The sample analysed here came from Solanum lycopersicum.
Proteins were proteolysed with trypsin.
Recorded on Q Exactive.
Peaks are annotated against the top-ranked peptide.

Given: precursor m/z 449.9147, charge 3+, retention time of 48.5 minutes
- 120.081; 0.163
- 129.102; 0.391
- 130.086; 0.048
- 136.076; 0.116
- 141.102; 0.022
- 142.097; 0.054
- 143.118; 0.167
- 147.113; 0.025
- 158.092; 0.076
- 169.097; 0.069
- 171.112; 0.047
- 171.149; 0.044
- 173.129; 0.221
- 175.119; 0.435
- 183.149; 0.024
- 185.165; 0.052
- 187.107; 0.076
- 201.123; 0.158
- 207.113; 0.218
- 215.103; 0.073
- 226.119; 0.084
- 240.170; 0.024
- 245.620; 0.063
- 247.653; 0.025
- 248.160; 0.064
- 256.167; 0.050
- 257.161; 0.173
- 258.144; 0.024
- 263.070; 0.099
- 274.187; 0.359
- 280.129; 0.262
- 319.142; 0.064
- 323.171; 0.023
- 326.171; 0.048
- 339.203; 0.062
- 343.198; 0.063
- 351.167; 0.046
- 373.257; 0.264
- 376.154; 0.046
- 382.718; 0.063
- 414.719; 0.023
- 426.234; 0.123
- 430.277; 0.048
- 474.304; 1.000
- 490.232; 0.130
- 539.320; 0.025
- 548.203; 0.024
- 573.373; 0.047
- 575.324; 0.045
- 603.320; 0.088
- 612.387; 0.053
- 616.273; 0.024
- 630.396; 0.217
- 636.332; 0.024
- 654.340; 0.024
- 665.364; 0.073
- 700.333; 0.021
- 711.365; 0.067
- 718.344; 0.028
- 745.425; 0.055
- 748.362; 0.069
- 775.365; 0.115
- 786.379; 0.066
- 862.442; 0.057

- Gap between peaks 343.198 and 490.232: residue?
  The gap equals 147.034 and corresponds to methionine (M) with oxidation, which has a residue mass of 147.035.

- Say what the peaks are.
  175.119 [y1], 274.187 [y2], 373.257 [y3], 474.304 [y4], 573.373 [y5], 630.396 [y6], 745.425 [y7], 343.198 [b3], 490.232 [b4], 245.620 [b4^2], 603.320 [b5], 718.344 [b6], 775.365 [b7], 158.092 [y1-NH3], 257.161 [y2-NH3], 612.387 [y6-H2O], 326.171 [b3-NH3], 426.234 [b4-CH4SO], 539.320 [b5-CH4SO], 700.333 [b6-H2O], 711.365 [b7-CH4SO], 575.324 [a5], 173.129 [internal VT-CO], 187.107 [internal VD-CO], 201.123 [internal VT], 215.103 [internal VD], 258.144 [internal GVT], 263.070 [internal DM(ox)], 376.154 [internal DM(ox)L]

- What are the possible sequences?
  KVDM(ox)LDGVTVVR - near certain, 99%

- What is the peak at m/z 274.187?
  m/z 274.187 is y2: the last 2 residues (VR), charge 1+.

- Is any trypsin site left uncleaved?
  Count: 1. Location: after K1.